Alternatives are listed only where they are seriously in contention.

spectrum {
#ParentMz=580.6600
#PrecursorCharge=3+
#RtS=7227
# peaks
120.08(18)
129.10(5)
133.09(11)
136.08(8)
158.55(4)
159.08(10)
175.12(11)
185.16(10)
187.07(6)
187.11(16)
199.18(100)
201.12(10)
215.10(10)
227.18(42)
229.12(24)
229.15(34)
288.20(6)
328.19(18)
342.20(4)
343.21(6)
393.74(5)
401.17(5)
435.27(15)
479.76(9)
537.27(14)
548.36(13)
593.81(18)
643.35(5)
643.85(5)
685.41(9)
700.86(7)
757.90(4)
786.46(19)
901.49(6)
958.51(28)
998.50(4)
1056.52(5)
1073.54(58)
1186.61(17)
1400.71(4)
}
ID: LILDVIDGDTHLFLR
Probability correct: 0.99
Alternatives: none found
Calculated monoisotopic mass: 1738.9618 Da; Share of listed intensity explained: 82%; Backbone bonds with an ion: 12 of 14; Measured neutral mass: 1738.958 Da; Order not fixed by the main ion series: D4-V5
What each peak is:
m/z 120.08: F immonium
m/z 175.12: y1+
m/z 187.11: int DV-CO
m/z 199.18: a2+
m/z 201.12: int LD-CO
m/z 215.10: int DV
m/z 227.18: b2+
m/z 229.12: int LD
m/z 288.20: y2+
m/z 328.19: int LDV
m/z 342.20: int ILD
m/z 343.21: y5++
m/z 393.74: y6++
m/z 401.17: int IDGD
m/z 435.27: y3+
m/z 479.76: y8++
m/z 537.27: y9++
m/z 548.36: y4+
m/z 593.81: y10++
m/z 685.41: y5+
m/z 700.86: y12++
m/z 786.46: y6+
m/z 901.49: y7+
m/z 958.51: y8+
m/z 1073.54: y9+
m/z 1186.61: y10+
m/z 1400.71: y12+

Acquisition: Sample from Marchantia polymorpha. Protease for the digest: trypsin. Fragmentation by HCD; spectra measured on Orbitrap Exploris 480.